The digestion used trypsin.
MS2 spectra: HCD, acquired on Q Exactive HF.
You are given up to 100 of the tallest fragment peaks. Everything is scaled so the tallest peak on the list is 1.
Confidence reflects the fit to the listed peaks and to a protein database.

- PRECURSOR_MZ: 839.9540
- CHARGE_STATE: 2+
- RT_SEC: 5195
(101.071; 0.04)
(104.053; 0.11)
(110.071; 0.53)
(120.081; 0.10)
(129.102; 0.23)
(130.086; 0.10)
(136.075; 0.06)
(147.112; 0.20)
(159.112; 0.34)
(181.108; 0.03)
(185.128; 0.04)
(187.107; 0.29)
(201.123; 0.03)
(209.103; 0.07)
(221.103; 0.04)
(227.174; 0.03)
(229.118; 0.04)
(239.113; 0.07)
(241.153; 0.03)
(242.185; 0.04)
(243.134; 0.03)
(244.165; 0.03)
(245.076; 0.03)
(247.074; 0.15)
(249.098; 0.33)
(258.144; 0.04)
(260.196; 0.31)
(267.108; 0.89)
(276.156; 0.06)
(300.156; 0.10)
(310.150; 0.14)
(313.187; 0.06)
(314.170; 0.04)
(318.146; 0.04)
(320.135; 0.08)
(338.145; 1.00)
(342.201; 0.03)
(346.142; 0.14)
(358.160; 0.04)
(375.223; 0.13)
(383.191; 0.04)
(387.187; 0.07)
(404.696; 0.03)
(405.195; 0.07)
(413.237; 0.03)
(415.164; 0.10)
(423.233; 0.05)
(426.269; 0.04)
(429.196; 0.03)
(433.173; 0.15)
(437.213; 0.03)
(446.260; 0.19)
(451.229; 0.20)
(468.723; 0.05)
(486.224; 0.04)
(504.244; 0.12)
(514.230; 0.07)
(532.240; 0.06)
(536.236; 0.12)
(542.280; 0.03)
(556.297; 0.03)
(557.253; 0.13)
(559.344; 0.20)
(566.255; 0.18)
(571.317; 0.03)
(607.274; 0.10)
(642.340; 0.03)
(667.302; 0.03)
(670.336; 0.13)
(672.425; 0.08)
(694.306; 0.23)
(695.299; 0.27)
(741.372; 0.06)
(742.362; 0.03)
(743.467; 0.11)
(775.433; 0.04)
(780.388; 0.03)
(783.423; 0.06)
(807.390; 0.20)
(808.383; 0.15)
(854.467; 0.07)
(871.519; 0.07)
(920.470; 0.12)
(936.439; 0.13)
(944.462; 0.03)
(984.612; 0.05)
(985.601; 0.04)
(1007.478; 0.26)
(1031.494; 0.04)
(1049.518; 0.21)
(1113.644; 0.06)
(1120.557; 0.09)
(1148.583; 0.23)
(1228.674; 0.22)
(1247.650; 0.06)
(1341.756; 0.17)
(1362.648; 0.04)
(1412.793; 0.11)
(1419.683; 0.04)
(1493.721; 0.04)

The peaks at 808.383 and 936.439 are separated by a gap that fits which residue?
They sit 128.056 apart, and that matches glutamine (Q) (residue mass 128.059).

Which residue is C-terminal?
K, that is, lysine.

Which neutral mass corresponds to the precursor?
It comes to 1677.893 Da, via (m/z − 1.00728) × 2.

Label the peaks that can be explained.
| m/z | ion |
|---|---|
| 147.112 | y1 +K |
| 260.196 | y2 +L |
| 375.223 | y3 +D |
| 446.260 | y4 +A |
| 559.344 | y5 +I |
| 672.425 | y6 +I |
| 743.467 | y7 +A |
| 871.519 | y8 +Q |
| 984.612 | y9 +L |
| 1113.644 | y10 +E |
| 1228.674 | y11 +D |
| 1341.756 | y12 +I |
| 1412.793 | y13 +A |
| 775.433 | y14++ +H |
| 267.108 | b2 +(ac)-SH |
| 338.145 | b3 +A |
| 451.229 | b4 +I |
| 566.255 | b5 +D |
| 695.299 | b6 +E |
| 808.383 | b7 +L |
| 404.696 | b7++ |
| 936.439 | b8 +Q |
| 468.723 | b8++ |
| 1007.478 | b9 +A |
| 504.244 | b9++ |
| 1120.557 | b10 +I |
| 129.102 | y1-H2O |
| 130.086 | y1-NH3 |
| 242.185 | y2-H2O |
| 249.098 | b2-H2O |
| 320.135 | b3-H2O |
| 239.113 | a2 |
| 310.150 | a3 |
| 423.233 | a4 |
| 667.302 | a6 |
| 780.388 | a7 |
| 181.108 | int. HA-CO |
| 185.128 | int. AI |
| 201.123 | int. ID-CO |
| 209.103 | int. HA |
| 227.174 | int. II |
| 229.118 | int. ID |
| 243.134 | int. EL |
| 245.076 | int. DE |
| 300.156 | int. AID |
| 313.187 | int. LQA |
| 358.160 | int. IDE |
| 413.237 | int. IIAD |
| 426.269 | int. LQAI |
| 429.196 | int. AIDE |
| 437.213 | int. HAID |
| 101.071 | imm Q |
| 110.071 | imm H |

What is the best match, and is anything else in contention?
(ac)-SHAIDELQAIIADLK [very high]

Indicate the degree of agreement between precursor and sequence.
m/z (calc) = 839.9542; error = -0.2 ppm.

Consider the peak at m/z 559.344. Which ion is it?
m/z 559.344 is assigned as y5, that is, the last 5 residues (IADLK), charge 1+.